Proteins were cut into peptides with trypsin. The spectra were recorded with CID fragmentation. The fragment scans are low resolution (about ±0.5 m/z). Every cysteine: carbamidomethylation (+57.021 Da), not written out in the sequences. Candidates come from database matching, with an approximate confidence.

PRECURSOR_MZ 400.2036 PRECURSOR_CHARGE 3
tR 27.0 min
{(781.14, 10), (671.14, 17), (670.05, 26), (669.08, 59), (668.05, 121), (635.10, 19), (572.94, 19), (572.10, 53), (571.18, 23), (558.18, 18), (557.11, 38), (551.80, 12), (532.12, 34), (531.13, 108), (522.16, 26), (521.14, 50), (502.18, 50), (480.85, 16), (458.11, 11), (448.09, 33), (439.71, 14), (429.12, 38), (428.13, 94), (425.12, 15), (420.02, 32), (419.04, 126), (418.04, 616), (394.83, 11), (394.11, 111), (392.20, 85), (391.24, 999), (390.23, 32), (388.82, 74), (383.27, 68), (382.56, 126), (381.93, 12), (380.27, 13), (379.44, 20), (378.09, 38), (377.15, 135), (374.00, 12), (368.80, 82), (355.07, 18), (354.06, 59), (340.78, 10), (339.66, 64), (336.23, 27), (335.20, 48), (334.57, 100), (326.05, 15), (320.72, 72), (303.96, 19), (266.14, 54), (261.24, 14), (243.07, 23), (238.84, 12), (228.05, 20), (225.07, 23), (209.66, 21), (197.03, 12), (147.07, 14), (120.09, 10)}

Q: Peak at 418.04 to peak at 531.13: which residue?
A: The gap comes to 113.09. The residue that fits is leucine or isoleucine (L/I), residue mass 113.08.

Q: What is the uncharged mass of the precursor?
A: Mass (neutral) 1197.589 Da, computed as (m/z − 1.00728) × 3.

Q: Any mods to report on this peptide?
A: No modifications to list.

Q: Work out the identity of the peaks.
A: 418.04 is y(3), 209.66 is y(3)++, 531.13 is y(4), 266.14 is y(4)++, 339.66 is y(5)++, 521.14 is b(5), 668.05 is b(6), 334.57 is b(6)++, 391.24 is b(7)++, 448.09 is b(8)++, 382.56 is b(7)-NH3++ or b(7)-H2O++, 394.11 is parent-H2O+++, 419.04 is y(3) 13C, 532.12 is y(4) 13C, 669.08 is b(6) 13C

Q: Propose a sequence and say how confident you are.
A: THPANFLNER (0.99)

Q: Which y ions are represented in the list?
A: y3, y4 and y5.